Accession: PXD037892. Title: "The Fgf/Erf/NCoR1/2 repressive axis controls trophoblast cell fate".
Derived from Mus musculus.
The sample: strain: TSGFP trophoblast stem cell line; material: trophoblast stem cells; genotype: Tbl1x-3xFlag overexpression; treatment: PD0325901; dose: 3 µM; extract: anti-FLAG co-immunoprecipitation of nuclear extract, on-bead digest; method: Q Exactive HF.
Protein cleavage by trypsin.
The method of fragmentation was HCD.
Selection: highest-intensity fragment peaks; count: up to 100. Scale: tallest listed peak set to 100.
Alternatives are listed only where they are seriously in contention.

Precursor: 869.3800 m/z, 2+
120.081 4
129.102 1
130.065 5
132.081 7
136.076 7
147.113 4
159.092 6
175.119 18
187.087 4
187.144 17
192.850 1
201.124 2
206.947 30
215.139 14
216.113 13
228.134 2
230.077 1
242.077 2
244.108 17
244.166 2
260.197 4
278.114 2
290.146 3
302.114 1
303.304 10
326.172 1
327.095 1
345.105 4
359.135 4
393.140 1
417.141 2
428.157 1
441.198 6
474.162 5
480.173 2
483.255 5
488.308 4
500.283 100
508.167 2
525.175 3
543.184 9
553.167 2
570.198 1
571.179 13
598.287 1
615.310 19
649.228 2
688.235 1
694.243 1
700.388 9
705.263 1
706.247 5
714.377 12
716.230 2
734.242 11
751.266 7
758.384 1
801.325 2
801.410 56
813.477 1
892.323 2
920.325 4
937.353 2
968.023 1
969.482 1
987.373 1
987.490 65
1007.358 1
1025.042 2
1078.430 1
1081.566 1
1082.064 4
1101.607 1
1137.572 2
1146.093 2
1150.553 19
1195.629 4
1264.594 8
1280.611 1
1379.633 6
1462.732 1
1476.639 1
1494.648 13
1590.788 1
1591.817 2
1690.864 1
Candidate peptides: {"GWDDNYWSVDPLDR": 0.99}
Monoisotopic mass: 1736.7431 Da; Precursor error: +1.4 ppm; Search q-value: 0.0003; Specificity: one end was not made by the enzyme
Annotation: 500.283 [y4], 987.490 [y8], 801.410 [y7], 1150.553 [y9], 615.310 [y5], 175.119 [y1], 244.108 [b2], 571.179 [b5-17], 1494.648 [y12], 216.113 [a2], 714.377 [y6], 734.242 [b6-17], 1264.594 [y10], 751.266 [b6], 136.076 [imm Y], 159.092 [imm W], 441.198 [int DPLD], 1379.633 [y11], 483.255 [y4-17], 474.162 [b4], 920.325 [b7-17], 359.135 [b3], 345.105 [int DDN], 290.146 [y2], 417.141 [int WDD], 278.114 [int NY], 937.353 [b7], 508.167 [int DDNY], 598.287 [y5-17], 393.140 [int DNY], 969.482 [y8-18], 302.114 [int WD], 230.077 [int DN], 326.172 [int DPL], 1476.639 [y12-18], 570.198 [b5-18], 1007.358 [b8-17]